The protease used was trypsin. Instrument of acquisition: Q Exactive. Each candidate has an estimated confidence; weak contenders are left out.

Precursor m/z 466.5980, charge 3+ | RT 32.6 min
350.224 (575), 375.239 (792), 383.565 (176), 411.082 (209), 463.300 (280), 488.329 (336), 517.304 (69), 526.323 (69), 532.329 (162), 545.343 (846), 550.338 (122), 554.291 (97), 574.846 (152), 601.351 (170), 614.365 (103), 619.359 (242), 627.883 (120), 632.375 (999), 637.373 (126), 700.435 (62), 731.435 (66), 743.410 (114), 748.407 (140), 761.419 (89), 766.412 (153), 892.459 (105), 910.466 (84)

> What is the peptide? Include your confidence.
VHLISSESGLTVR 98%

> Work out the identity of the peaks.
350.224 -> b(3); 375.239 -> y(3); 463.300 -> b(4); 532.329 -> b(5)-18; 545.343 -> y(5); 550.338 -> b(5); 614.365 -> y(6)-18; 619.359 -> b(6)-18; 632.375 -> y(6); 637.373 -> b(6); 743.410 -> y(7)-18; 748.407 -> b(7)-18; 761.419 -> y(7); 766.412 -> b(7); 892.459 -> b(9)-18; 910.466 -> b(9)

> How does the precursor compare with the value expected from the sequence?
A theoretical m/z of 466.5964 puts the error at +3.4 ppm.

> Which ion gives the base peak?
For m/z 632.375, the assignment is y(6): the last 6 residues (SGLTVR), charge 1+.

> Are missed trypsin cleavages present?
No missed cleavages.

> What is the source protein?
Calcium-dependent lipid-binding family protein (At1g48090, A0A1P8AMQ1), residues 1057 to 1069 (shared; other genes: 6).